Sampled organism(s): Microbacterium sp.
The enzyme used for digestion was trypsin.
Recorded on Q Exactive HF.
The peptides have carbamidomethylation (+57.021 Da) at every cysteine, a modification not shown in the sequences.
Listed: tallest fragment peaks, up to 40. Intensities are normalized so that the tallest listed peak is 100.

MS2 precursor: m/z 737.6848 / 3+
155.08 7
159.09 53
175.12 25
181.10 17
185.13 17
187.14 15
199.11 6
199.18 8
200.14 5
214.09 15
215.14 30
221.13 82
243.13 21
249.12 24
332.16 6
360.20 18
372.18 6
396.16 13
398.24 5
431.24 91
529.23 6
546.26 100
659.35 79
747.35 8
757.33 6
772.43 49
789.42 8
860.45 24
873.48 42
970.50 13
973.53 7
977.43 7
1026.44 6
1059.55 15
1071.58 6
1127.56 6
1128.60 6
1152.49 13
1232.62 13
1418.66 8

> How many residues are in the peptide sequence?
Residues: 19.

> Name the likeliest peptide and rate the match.
1. TFM(ox)PTAKDEDWTLIDAGQR: firm, 99%

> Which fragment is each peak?
* 175.12 = y1
* 360.20 = y3
* 431.24 = y4
* 546.26 = y5
* 659.35 = y6
* 772.43 = y7
* 873.48 = y8
* 1059.55 = y9
* 1418.66 = y12
* 249.12 = b2
* 396.16 = b3
* 1152.49 = b10
* 529.23 = y5-NH3
* 332.16 = b3-CH4SO
* 221.13 = a2
* 181.10 = int(PT-H2O)
* 187.14 = int(TL-CO)
* 199.11 = int(PT)
* 200.14 = int(AK)
* 215.14 = int(TL)
* 398.24 = int(PTAK)
* 159.09 = imm. W